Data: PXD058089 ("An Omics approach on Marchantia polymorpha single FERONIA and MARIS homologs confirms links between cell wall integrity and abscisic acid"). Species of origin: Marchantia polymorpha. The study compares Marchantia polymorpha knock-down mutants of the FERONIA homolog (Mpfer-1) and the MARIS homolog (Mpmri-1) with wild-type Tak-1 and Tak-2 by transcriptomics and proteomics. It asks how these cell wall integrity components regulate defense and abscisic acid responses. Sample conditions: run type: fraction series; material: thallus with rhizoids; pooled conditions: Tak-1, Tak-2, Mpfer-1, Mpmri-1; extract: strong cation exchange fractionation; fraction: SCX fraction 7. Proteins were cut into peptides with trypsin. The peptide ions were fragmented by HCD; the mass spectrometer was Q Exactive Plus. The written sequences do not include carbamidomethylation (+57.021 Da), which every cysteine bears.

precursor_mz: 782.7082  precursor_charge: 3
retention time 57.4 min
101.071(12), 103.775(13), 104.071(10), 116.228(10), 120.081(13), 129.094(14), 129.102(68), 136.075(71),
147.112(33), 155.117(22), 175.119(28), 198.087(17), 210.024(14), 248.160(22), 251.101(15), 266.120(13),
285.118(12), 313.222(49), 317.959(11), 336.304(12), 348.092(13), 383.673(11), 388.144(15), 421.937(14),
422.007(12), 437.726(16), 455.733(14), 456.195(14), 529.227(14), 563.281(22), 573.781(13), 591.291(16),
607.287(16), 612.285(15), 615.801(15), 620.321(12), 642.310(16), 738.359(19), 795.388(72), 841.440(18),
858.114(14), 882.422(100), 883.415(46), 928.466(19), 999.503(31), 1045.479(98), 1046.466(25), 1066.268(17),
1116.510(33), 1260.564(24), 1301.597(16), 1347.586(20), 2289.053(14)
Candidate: KIAPESSQSASGSAYSGFDEVTK
Reliability: 0.99
Monoisotopic mass: 2345.1023 Da; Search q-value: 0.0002; Order not fixed by the main ion series: K1-A3, P4-Q8, G12-S13, D19-V21
What each peak is: 147.112 -> y1 +K | 248.160 -> y2 +T | 591.291 -> y5 +DEV | 738.359 -> y6 +F | 795.388 -> y7 +G | 882.422 -> y8 +S | 1045.479 -> y9 +Y | 1116.510 -> y10 +A | 1260.564 -> y12 +GS | 1347.586 -> y13 +S | 313.222 -> b3 +KIA | 841.440 -> b8 | 928.466 -> b9 +S | 999.503 -> b10 +A | 615.801 -> b13++ +SGS | 129.102 -> y1-H2O | 455.733 -> b9-H2O++ | 563.281 -> b12-H2O++ | 607.287 -> b13-NH3++ | 642.310 -> b14-H2O++ | 251.101 -> int YS | 529.227 -> int PESSQ | 101.071 -> immonium Q | 120.081 -> immonium F | 136.075 -> immonium Y